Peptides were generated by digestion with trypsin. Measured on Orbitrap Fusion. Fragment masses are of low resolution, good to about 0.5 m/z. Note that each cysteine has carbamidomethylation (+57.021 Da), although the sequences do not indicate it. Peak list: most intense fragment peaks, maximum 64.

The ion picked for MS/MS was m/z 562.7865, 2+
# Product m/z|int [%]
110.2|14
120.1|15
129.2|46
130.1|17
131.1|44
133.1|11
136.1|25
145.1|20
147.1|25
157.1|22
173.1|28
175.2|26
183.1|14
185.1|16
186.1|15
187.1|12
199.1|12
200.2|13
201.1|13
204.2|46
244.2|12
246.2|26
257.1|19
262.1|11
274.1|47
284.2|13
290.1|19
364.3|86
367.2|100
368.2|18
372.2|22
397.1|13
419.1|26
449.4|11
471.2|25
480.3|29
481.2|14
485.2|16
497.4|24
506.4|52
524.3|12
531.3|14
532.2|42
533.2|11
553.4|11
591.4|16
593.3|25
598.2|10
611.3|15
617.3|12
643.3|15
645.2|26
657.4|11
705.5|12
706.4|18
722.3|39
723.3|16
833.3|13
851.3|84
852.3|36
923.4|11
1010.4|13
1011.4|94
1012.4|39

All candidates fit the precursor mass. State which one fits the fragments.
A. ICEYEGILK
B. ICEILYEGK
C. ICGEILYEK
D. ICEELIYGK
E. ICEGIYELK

Candidate D: ICEELIYGK. In terms of matched b and y ions, the counts are 6 for A, 7 for B, 5 for C, 12 for D and 6 for E.

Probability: 99%
Peak annotations:
| m/z | ion |
|---|---|
| 147.1 | y1+ |
| 204.2 | y2+ |
| 367.2 | y3+ |
| 480.3 | y4+ |
| 593.3 | y5+ |
| 722.3 | y6+ |
| 851.3 | y7+ |
| 1011.4 | y8+ |
| 506.4 | y8++ |
| 274.1 | b2+ |
| 532.2 | b4+ |
| 645.2 | b5+ |
| 129.2 | y1-H2O+ |
| 246.2 | a2+ |
| 136.1 | immonium Y |
| 368.2 | y3+ iso1 |
| 533.2 | b4+ iso1 |
| 723.3 | y6+ iso1 |
| 852.3 | y7+ iso1 |
| 1012.4 | y8+ iso1 |